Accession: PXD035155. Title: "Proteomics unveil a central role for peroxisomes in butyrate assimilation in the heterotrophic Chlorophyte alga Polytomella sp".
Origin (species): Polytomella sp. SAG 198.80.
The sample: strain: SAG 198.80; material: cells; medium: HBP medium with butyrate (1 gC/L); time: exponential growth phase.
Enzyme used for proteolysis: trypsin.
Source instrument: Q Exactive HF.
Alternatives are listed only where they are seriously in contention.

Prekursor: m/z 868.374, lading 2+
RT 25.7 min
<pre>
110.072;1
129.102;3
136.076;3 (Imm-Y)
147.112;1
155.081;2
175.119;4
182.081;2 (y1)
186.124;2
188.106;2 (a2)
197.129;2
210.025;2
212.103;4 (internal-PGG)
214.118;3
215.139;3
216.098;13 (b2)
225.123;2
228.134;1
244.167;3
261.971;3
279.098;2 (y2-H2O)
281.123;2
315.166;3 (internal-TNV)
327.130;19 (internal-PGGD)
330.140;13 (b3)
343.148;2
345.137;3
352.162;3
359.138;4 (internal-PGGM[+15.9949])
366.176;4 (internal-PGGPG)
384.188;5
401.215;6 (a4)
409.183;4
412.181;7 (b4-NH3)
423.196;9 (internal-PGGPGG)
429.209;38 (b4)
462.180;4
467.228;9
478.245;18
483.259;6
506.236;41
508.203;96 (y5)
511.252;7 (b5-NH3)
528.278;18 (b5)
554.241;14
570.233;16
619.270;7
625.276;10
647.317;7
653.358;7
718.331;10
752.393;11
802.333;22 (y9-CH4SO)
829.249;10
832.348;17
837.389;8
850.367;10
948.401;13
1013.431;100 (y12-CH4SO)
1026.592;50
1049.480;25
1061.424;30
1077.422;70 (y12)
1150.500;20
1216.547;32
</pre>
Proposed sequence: NTNVVMPGGPGGM[+15.9949]PGGDY (very likely)
Formula: C72H110N20O26S2 | Intensity explained: 51% | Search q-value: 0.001 | Protein match: Uncharacterized protein (PPAR00522_LOCUS17685, A0A7S0VJG3) | Measured neutral mass: 1734.733 Da